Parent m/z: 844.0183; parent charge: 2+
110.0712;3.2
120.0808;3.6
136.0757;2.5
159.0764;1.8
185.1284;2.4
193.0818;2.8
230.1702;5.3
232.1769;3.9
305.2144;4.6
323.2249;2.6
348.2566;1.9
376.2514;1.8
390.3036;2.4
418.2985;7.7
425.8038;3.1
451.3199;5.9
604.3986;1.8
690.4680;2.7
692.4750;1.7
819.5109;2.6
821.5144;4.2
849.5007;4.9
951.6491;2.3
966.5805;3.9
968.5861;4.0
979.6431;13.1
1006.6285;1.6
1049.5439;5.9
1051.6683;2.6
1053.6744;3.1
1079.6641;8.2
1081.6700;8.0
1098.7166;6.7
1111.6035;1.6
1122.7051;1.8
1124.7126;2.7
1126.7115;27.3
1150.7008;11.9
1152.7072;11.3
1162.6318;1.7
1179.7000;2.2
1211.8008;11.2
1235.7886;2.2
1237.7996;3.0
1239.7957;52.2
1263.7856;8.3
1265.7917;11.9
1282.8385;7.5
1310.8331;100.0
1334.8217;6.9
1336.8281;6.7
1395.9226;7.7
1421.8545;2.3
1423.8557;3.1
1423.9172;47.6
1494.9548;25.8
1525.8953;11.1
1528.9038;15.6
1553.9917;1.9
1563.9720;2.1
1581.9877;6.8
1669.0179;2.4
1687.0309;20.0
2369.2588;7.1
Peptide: [TMTpro]-LK[TMTpro]EFLALASS
Match confidence: near certain
Modified residues: a TMTpro tag on the N-terminus and a TMTpro tag on K2
Calculated mass: 1686.0213 Da
Precursor error: +0.4 ppm
Share of listed intensity explained: 64%
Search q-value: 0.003
Source protein: Nck-associated protein 1 (Nckap1, P55161)
Measured neutral mass: 1686.022 Da
Peak annotations: {"193.0818": "y2 +SS", "418.2985": "b1 +[TMTpro]-L", "979.6431": "b3 +K[TMTpro]E", "1126.7115": "b4 +F", "1239.7957": "b5 +L", "1310.8331": "b6 +A", "1423.9172": "b7 +L", "1494.9548": "b8 +A", "1581.9877": "b9 +S", "1563.9720": "b9-H2O", "390.3036": "a1", "951.6491": "a3", "1098.7166": "a4", "1211.8008": "a5", "1282.8385": "a6", "1395.9226": "a7", "1553.9917": "a9", "1687.0309": "precursor", "159.0764": "int(AS)", "185.1284": "int(LA)", "120.0808": "imm. F", "305.2144": "whole tag"}

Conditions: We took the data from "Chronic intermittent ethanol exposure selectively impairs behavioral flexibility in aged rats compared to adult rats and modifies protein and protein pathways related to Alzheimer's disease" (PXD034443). The sample under study is from Rattus norvegicus. The sample: material: hippocampus; time: aged (70 weeks old at start); tmt mix: ethanol gavage and water gavage rats; fraction: 24. The sample was digested using trypsin. The instrument used was Q Exactive HF.